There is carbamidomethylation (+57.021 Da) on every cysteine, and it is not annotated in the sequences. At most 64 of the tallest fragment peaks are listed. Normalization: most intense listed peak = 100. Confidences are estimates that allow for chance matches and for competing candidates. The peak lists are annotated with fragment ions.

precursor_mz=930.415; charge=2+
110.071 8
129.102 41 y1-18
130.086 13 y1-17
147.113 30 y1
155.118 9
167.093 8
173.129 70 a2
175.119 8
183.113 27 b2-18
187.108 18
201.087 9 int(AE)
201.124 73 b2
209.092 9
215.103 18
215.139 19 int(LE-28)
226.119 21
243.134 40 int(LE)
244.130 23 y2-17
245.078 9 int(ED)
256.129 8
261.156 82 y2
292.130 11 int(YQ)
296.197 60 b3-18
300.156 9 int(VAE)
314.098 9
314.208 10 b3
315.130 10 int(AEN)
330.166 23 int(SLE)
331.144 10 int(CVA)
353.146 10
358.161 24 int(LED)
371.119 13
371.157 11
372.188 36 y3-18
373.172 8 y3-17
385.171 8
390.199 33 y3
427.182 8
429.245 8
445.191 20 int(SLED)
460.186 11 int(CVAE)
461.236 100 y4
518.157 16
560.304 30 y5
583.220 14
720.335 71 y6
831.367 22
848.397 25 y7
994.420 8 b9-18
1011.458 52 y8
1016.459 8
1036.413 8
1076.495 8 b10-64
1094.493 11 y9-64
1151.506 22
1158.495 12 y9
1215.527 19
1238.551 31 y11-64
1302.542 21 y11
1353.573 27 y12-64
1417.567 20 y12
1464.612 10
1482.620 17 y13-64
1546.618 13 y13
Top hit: LSLEDSGM[+15.9949]YQCVAENK
How sure: confident
Calculated monoisotopic mass: 1858.8077 Da; Explained intensity: 80%; Cleavages seen: 13 of 15

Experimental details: The sample comes from Homo sapiens. Conditions of this sample: clinical group: histologically normal; time: adult; material: frontal cortex; extract: SDS-PAGE gel protein fractionation; method: gel fractionation, LTQ Orbitrap Elite; fraction: 06. The protease here was trypsin. Ions fragmented via HCD.